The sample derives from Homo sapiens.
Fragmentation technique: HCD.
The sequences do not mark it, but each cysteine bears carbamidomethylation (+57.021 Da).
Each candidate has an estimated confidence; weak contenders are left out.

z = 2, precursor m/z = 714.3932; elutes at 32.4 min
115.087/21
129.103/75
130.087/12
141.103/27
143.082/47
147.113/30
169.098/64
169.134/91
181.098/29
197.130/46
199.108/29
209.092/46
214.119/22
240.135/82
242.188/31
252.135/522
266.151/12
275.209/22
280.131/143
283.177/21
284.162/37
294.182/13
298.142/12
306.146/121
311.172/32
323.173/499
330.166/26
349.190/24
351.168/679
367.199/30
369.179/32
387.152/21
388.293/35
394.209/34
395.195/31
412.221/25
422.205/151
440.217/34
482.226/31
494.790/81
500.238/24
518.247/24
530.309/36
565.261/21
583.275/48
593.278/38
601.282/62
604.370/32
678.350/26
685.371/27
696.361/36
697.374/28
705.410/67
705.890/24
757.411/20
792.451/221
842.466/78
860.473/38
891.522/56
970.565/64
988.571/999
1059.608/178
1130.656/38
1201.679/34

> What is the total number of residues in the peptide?
14 residues in total.

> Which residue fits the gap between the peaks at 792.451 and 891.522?
The step is 99.071; valine (V) has residue mass 99.068 and matches it.

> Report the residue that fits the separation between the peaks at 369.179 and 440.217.
The peaks are 71.038 apart, matching alanine (A) with residue mass 71.037.

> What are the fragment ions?
y1 at 147.113, y2 at 275.209, y3 at 388.293, y5 at 604.370, y7 at 792.451, y8 at 891.522, y9 at 988.571, y9++ at 494.790, y10 at 1059.608, y10++ at 530.309, y11 at 1130.656, y12 at 1201.679, b3 at 298.142, b4 at 369.179, b5 at 440.217, y1-H2O at 129.103, y1-NH3 at 130.087, y9-H2O at 970.565, b2-H2O at 209.092, b3-H2O at 280.131, b4-H2O at 351.168, b5-H2O at 422.205, a2 at 199.108, a5 at 412.221, AA-CO internal at 115.087, PA-CO internal at 141.103, AA internal at 143.082, PA internal at 169.098, PV-CO internal at 169.134, PV internal at 197.130, AAA internal at 214.119, PAA internal at 240.135, LK internal at 242.188, PVS-H2O internal at 266.151, PVS internal at 284.162, PAAA internal at 311.172, SEL internal at 330.166, PVSTSE internal at 601.282

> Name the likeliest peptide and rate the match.
EPAAAPVSTSELKK [0.99]

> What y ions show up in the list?
y1, y2, y3, y5, y7, y8, y9, y10, y11 and y12.

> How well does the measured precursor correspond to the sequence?
The calculated value is m/z 714.3907, and the resulting error is +3.6 ppm.

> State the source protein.
Tyrosine-protein kinase BTK (BTK, Q06187), residues 205 to 218.